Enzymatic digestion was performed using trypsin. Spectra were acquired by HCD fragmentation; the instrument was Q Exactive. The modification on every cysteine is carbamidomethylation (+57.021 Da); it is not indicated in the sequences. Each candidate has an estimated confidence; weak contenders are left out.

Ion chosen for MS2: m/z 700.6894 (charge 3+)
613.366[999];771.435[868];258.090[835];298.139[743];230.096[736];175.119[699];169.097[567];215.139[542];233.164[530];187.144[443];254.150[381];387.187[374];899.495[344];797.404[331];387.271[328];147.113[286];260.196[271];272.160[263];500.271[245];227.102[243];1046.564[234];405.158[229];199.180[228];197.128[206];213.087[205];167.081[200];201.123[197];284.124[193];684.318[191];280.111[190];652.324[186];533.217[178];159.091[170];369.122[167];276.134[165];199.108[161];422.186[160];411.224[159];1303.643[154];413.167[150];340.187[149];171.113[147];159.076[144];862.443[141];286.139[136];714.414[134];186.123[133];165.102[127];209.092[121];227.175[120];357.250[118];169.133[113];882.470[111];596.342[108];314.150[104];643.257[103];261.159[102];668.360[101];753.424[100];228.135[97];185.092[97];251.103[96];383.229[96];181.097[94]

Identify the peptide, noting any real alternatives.
ITGLDPAEPCFQGTPELVR
Match probability: 0.99

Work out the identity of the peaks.
y_1 175.119, y_3 387.271, y_5 613.366, y_6 714.414, y_7 771.435, y_8 899.495, y_9 1046.564, y_11 1303.643, y_11^2 652.324, b_2 215.139, b_3 272.160, b_5 500.271, b_7 668.360, b_8 797.404, y_5-NH3 596.342, y_7-H2O 753.424, y_8-NH3 882.470, b_2-H2O 197.128, b_3-H2O 254.150, a_2 187.144, internal-TG 159.076, internal-PA 169.097, internal-GL 171.113, internal-TP-H2O 181.097, internal-DP-CO 185.092, internal-TP 199.108, internal-EP-H2O 209.092, internal-DP 213.087, internal-EP 227.102, internal-PC-CO 230.096, internal-PC 258.090, internal-FQ 276.134, internal-DPA 284.124, internal-GLD 286.139, internal-PAE 298.139, internal-PEL 340.187, internal-TGLD 387.187, internal-PCF 405.158, internal-DPAE 413.167, internal-PCFQ 533.217

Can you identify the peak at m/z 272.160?
The signal at m/z 272.160 corresponds to b_3, namely the first 3 residues (ITG), charge 1+.